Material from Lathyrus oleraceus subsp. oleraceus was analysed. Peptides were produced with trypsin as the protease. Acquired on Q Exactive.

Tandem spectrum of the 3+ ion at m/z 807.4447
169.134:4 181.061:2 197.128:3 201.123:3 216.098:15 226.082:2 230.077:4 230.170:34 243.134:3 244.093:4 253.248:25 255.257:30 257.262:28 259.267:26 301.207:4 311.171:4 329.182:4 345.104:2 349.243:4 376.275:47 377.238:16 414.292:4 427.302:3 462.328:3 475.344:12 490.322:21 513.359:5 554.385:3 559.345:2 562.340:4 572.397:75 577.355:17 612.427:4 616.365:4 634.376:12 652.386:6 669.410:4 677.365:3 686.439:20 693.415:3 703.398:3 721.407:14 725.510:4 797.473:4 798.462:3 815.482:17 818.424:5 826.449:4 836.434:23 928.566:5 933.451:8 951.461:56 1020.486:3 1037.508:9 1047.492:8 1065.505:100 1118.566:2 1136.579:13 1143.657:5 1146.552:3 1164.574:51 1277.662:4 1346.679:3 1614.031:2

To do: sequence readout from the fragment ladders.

Precursor m/z 807.4447 at 3+ works out to 2419.312 Da neutral mass.

y ladder, read from the C-terminal end, beginning with water plus a proton (19.018):
y1 376.275: +357.257 = K(+229.16)
y2 475.344: +99.069 = V
y3 572.397: +97.053 = P
y4 686.439: +114.042 = N
y5 815.482: +129.043 = E
y6 928.566: +113.084 = L/I
y8 1143.657: +215.091 = maybe N + T, or Q + S; order not shown
The last y ion falls 1276.66 short of MH+, which corresponds to a stretch that the mass alone does not identify

b ladder as read from the N-terminus, with a proton (1.007) as the base:
b1 377.238: +376.231 = F with the terminal +229.16
b2 490.322: +113.084 = L/I
b3 577.355: +87.033 = S
b4 634.376: +57.021 = G
b5 721.407: +87.031 = S
b6 836.434: +115.027 = D
b7 951.461: +115.027 = D
b8 1065.505: +114.044 = N
b9 1164.574: +99.069 = V
b10 1277.662: +113.088 = L/I

Sequence with mass gaps: (+229.16)-FLSGSDDNVL<gap 215.091>LENPVK(+229.16). L is written for L/I.

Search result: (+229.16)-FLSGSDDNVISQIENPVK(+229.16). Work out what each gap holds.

215.091 Da is SQ, whose residues add up to 215.091.
Peptide mass: 2419.300 Da (calculated).

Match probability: 0.99
Assignments: int. PV-CO at 169.134 | int. PV at 197.128 | int. LS at 201.123 | int. SQ at 216.098 | int. EN-H2O at 226.082 | int. DN at 230.077 | intact tag at 230.170 | int. IE at 243.134 | int. EN at 244.093 | int. NPV at 311.171 | int. ISQ at 329.182 | int. DDN at 345.104 | a1 at 349.243 | y1 at 376.275 | b1 at 377.238 | a2 at 462.328 | y2 at 475.344 | b2 at 490.322 | y3-H2O at 554.385 | b3-H2O at 559.345 | y3 at 572.397 | b3 at 577.355 | b4-H2O at 616.365 | b4 at 634.376 | y4-NH3 at 669.410 | y4 at 686.439 | a5 at 693.415 | b5-H2O at 703.398 | b5 at 721.407 | y5-H2O at 797.473 | y5-NH3 at 798.462 | y5 at 815.482 | b6-H2O at 818.424 | b6 at 836.434 | y6 at 928.566 | b7-H2O at 933.451 | b7 at 951.461 | a8 at 1037.508 | b8-H2O at 1047.492 | b8 at 1065.505 | a9 at 1136.579 | y8 at 1143.657 | b9-H2O at 1146.552 | b9 at 1164.574 | b10 at 1277.662 | b11-H2O at 1346.679